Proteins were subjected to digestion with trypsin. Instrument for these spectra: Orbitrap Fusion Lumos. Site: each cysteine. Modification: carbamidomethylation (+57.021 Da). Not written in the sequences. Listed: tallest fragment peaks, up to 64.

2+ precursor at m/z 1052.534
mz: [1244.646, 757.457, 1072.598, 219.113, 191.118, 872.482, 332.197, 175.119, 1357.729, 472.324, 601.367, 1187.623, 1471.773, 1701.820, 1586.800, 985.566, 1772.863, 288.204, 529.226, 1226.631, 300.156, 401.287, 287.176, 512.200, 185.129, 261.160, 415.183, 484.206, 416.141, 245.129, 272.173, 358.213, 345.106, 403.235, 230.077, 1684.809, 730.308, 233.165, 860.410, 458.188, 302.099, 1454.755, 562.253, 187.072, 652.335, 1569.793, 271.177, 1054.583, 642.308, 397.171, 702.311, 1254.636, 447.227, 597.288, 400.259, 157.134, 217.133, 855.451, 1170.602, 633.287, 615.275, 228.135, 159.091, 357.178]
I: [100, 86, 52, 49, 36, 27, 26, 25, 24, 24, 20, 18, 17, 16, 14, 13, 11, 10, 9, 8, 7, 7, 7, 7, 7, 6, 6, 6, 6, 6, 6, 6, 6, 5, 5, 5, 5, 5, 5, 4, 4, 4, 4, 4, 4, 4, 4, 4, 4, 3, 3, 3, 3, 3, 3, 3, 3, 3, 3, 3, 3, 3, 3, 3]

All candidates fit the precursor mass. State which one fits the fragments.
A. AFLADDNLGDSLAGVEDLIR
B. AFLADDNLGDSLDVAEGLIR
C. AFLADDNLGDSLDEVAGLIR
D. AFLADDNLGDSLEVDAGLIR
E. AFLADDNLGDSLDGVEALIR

Pick E, AFLADDNLGDSLDGVEALIR.

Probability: 0.99
Explained peaks:
int LA-CO: 157.134
y1: 175.119
int LA: 185.129
int AD: 187.072
a2: 191.118
b2: 219.113
int NL: 228.135
int DN: 230.077
int FL-CO: 233.165
int FL: 261.160
y2-NH3: 271.177
y2: 288.204
int LAD: 300.156
int ADD: 302.099
b3: 332.197
int DDN: 345.106
int GVEA: 357.178
y3: 401.287
b4: 403.235
int LADD: 415.183
int ADDN: 416.141
int FLAD: 447.227
int DDNL: 458.188
y4: 472.324
y5: 601.367
b6-H2O: 615.275
b6: 633.287
b7-NH3: 730.308
y7: 757.457
y8-NH3: 855.451
b8: 860.410
y8: 872.482
y9: 985.566
y10-H2O: 1054.583
y10: 1072.598
y11-NH3: 1170.602
y11: 1187.623
y12-H2O: 1226.631
y12: 1244.646
y13: 1357.729
y14-NH3: 1454.755
y14: 1471.773
y15: 1586.800
y16-NH3: 1684.809
y16: 1701.820
y17: 1772.863